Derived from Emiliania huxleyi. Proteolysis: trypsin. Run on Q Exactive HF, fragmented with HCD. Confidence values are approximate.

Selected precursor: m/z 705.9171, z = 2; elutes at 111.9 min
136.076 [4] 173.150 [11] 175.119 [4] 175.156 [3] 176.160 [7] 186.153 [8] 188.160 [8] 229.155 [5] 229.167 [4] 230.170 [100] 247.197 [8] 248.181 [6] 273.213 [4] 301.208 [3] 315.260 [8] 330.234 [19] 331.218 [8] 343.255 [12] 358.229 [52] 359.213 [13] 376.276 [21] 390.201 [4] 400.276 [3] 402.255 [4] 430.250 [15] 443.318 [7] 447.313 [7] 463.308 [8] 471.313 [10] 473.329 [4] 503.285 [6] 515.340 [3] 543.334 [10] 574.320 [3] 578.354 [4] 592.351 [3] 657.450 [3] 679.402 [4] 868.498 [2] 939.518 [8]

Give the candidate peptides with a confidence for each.
* [TMT6plex]-EALYLESK[TMT6plex] [near certain]

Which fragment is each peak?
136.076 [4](immonium Y) 173.150 [11](none) 175.119 [4](none) 175.156 [3](none) 176.160 [7](none) 186.153 [8](none) 188.160 [8](none) 229.155 [5](none) 229.167 [4](none) 230.170 [100](whole tag) 247.197 [8](none) 248.181 [6](none) 273.213 [4](none) 301.208 [3](none) 315.260 [8](none) 330.234 [19](none) 331.218 [8](a1) 343.255 [12](none) 358.229 [52](none) 359.213 [13](b1) 376.276 [21](y1) 390.201 [4](none) 400.276 [3](none) 402.255 [4](a2) 430.250 [15](b2) 443.318 [7](none) 447.313 [7](none) 463.308 [8](y2) 471.313 [10](none) 473.329 [4](none) 503.285 [6](none) 515.340 [3](a3) 543.334 [10](b3) 574.320 [3](none) 578.354 [4](none) 592.351 [3](y3) 657.450 [3](none) 679.402 [4](none) 868.498 [2](y5) 939.518 [8](none)

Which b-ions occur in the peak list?
b1, b2 and b3.

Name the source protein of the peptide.
Uncharacterized protein (EMIHUDRAFT_363397, R1DGJ0), residues 220 to 227.